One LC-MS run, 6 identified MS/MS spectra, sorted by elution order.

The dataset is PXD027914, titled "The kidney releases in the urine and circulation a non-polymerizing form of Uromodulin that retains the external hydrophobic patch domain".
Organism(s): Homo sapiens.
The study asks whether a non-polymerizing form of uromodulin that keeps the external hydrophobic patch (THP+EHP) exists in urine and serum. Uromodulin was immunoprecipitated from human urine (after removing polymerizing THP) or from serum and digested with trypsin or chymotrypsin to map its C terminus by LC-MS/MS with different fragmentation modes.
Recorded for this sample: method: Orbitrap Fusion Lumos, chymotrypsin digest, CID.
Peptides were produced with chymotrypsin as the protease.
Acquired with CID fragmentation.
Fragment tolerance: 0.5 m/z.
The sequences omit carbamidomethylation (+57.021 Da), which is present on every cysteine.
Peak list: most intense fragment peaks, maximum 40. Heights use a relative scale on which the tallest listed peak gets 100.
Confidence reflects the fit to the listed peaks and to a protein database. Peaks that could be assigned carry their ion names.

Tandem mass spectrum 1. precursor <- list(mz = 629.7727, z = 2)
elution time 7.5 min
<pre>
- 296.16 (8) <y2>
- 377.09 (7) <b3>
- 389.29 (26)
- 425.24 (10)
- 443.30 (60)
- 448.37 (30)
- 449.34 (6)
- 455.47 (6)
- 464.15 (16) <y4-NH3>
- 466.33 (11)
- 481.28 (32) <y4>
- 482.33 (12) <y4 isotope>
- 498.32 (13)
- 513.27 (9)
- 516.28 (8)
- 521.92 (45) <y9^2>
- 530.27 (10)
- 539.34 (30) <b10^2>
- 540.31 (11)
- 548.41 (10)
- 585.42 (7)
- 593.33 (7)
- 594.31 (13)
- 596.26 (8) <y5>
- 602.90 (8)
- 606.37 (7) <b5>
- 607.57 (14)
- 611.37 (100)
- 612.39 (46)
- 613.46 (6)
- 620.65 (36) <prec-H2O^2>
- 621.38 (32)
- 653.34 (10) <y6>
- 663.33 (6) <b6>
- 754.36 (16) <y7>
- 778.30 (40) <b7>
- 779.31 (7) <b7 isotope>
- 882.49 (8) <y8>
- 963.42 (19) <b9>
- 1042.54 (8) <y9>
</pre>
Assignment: SECKTGN[Deamidated]GKNY
Match confidence: firm
Elemental formula: C50H79N15O21S
Share of listed intensity explained: 41%
Bonds covered: 8 of 10
Order not shown by the fragments: S1-E2, G8-K9

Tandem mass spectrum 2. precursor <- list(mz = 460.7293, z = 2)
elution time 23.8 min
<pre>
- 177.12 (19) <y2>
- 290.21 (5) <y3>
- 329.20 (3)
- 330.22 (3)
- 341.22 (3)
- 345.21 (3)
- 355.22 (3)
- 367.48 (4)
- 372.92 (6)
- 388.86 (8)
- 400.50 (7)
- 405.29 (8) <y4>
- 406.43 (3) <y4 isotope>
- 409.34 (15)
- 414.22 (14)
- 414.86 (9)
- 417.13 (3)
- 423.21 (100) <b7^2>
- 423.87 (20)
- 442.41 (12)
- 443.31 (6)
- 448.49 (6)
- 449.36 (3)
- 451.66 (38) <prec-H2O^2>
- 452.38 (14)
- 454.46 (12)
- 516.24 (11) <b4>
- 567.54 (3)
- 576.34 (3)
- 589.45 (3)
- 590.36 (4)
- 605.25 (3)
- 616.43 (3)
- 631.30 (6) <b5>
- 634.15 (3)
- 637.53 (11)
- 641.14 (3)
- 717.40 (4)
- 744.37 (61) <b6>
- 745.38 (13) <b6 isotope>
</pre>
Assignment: KNCIDITG
Match confidence: firm
Elemental formula: C37H65N11O14S
Share of listed intensity explained: 58%
Bonds covered: 4 of 7
Order not shown by the fragments: K1-I4

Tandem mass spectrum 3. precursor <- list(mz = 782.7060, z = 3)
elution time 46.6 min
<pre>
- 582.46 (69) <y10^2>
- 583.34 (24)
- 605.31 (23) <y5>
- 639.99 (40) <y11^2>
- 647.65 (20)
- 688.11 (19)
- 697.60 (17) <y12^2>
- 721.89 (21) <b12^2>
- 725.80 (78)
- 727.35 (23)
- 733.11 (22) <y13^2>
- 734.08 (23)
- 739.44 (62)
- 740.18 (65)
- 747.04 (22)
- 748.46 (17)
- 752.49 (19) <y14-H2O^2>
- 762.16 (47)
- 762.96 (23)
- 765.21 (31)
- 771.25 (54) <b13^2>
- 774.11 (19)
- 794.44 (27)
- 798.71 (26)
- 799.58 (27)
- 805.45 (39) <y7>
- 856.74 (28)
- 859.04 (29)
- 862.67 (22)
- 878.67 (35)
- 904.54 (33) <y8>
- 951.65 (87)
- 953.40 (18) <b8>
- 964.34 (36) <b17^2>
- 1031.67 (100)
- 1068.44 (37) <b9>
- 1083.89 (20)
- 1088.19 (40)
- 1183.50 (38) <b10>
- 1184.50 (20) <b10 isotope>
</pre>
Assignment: EHRLECGAN[Deamidated]DMKVSLGKCQL
Match confidence: good
Elemental formula: C95H160N30O33S3
Share of listed intensity explained: 35%
Bonds covered: 8 of 19
Order not shown by the fragments: E1-G7, M11-K12, S14-L15, G16-K17, C18-L20

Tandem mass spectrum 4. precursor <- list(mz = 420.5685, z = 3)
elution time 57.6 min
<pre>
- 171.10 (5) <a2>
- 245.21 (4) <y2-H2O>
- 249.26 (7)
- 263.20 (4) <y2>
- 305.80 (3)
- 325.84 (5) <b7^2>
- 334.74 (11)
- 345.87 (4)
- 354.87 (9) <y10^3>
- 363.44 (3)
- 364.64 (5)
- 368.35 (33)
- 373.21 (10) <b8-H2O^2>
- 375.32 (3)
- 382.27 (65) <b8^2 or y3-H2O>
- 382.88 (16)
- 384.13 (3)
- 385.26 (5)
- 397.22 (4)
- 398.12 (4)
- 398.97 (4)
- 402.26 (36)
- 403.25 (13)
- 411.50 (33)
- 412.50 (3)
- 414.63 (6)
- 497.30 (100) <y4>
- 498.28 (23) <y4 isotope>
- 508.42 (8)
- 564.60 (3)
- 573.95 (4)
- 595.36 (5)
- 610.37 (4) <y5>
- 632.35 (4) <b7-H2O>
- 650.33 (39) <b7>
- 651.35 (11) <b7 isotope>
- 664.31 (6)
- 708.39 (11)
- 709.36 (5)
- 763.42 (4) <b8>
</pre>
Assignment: VVHGGSLIPHPF
Match confidence: good
Elemental formula: C60H90N16O14
Share of listed intensity explained: 54%
Bonds covered: 4 of 11
Order not shown by the fragments: H3-L7, P9-H10, P11-F12

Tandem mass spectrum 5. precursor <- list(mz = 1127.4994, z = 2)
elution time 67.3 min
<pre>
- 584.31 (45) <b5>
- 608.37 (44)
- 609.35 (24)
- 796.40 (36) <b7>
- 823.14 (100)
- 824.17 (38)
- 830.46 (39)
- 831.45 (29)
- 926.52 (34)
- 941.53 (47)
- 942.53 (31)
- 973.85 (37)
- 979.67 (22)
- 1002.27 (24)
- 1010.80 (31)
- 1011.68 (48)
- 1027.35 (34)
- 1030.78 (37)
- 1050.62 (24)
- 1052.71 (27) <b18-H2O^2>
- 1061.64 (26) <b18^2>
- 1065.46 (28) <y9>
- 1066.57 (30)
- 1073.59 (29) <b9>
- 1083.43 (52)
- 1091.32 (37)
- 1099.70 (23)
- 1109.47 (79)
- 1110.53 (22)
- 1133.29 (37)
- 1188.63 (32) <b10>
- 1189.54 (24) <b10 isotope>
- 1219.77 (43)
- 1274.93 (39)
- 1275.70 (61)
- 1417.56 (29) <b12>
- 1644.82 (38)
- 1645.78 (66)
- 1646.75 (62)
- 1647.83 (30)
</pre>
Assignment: RSPGWPDNYDNDKDCTVTL via the M+1 peak
Match confidence: good
Elemental formula: C95H141N27O35S
Share of listed intensity explained: 18%
Bonds covered: 6 of 18
Order not shown by the fragments: R1-W5, P6-D7, N8-Y9, N11-D12, K13-T18

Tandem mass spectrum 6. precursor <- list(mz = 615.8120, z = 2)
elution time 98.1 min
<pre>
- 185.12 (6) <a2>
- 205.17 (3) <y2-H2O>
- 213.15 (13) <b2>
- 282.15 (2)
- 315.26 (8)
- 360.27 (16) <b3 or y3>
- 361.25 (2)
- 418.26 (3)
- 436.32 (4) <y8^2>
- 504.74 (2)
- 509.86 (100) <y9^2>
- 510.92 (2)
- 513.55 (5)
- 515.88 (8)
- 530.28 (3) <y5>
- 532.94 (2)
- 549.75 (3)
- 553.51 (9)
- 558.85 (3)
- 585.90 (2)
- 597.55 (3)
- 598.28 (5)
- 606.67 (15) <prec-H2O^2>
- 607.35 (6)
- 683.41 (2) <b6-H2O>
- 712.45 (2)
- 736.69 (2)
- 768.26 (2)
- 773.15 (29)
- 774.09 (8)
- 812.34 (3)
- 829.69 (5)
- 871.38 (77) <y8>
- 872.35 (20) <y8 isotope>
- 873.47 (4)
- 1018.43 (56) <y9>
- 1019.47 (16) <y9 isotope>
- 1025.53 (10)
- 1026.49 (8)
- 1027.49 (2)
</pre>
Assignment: IVFPEDGIHGF
Match confidence: firm
Elemental formula: C59H83N13O16
Share of listed intensity explained: 70%
Bonds covered: 3 of 10
Order not shown by the fragments: I1-V2, P4-D6, G7-F11